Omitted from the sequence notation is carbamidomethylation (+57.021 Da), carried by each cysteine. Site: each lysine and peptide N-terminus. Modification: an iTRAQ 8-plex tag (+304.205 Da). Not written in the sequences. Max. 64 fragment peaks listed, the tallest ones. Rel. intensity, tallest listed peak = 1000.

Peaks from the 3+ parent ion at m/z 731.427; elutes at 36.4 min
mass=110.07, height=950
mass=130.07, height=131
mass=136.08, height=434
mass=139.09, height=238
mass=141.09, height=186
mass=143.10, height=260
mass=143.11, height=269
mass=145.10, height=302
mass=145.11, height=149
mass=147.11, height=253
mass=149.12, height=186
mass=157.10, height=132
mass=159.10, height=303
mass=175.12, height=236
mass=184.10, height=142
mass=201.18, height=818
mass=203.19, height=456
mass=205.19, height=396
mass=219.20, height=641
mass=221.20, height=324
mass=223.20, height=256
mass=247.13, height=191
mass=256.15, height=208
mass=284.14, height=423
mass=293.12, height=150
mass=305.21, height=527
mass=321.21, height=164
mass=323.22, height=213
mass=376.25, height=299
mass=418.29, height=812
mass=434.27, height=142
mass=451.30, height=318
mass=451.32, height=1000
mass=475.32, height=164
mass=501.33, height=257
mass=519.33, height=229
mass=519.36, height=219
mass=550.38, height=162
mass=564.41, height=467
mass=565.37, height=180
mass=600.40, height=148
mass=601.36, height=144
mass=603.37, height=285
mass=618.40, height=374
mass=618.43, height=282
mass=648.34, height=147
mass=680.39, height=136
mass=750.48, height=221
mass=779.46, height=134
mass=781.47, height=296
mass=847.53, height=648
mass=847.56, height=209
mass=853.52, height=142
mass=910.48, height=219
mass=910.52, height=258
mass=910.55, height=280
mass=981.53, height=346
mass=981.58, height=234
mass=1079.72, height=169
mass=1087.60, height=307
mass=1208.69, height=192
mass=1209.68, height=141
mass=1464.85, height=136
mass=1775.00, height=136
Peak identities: y1 = 451.32; y2 = 564.41; y3 = 750.48; y4 = 847.53; y12 = 1775.00; b1 = 418.29; b3 = 618.40; b4 = 781.47; b5 = 910.52; b8 = 1208.69; b2-H2O = 501.33; b3-H2O = 600.40; imm H = 110.07; imm Y = 136.08; tag ion = 305.21
Sequence: ITVYEALNHPWLK
Reliability: firm
Modified residues: only the fixed ones
Formula: C90[13C]14H162N24[15N]2O25
Monoisotopic mass: 2191.2615 Da
Intensity explained: 36%
Protein match: Calcium/calmodulin dependent serine protein kinase (CASK, A0ABI7VTE8)
Precursor neutral mass: 2191.259 Da
Stretches of unproven order: T2-V3, A6-N8

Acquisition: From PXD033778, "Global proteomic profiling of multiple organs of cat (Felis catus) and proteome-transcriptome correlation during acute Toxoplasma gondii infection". This sample is of Felis catus origin. Recorded for this sample: time: 7 days post-infection. The protein sample was treated with trypsin for digestion. Spectrometer: TripleTOF 5600.